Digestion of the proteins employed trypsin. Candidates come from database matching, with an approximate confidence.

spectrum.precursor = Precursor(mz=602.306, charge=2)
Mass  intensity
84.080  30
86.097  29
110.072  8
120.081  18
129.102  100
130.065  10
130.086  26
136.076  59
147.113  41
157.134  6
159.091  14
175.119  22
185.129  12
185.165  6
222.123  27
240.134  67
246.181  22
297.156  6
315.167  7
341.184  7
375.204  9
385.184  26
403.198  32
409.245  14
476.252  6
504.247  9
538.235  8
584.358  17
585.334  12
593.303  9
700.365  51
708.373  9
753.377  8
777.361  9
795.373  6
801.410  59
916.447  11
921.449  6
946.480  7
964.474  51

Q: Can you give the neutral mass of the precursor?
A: The expression (m/z − 1.00728) × 2 evaluates to 1202.597 Da.

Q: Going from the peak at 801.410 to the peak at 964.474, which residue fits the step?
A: The residue mass of tyrosine (Y) is 163.063, which matches the gap of 163.064.

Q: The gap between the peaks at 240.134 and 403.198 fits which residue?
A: A residue mass of 163.063, that of tyrosine (Y), matches the observed gap of 163.064.

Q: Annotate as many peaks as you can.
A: 84.080 is Imm-K-NH3 | 120.081 is Imm-F | 129.102 is y1-H2O | 130.086 is y1-NH3 | 136.076 is Imm-Y | 147.113 is y1 | 222.123 is b2-H2O | 240.134 is b2 | 246.181 is y2 | 375.204 is a3 | 385.184 is b3-H2O | 403.198 is b3 | 409.245 is y3 | 476.252 is a4 | 504.247 is b4 | 593.303 is parent-H2O++ | 700.365 is y6 | 777.361 is b7-H2O | 795.373 is b7 | 801.410 is y7 | 964.474 is y8

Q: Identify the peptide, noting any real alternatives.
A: (pyro)-QKYTGSFYVK, probability 0.99

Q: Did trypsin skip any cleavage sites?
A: Yes; the enzyme missed 1, after K2.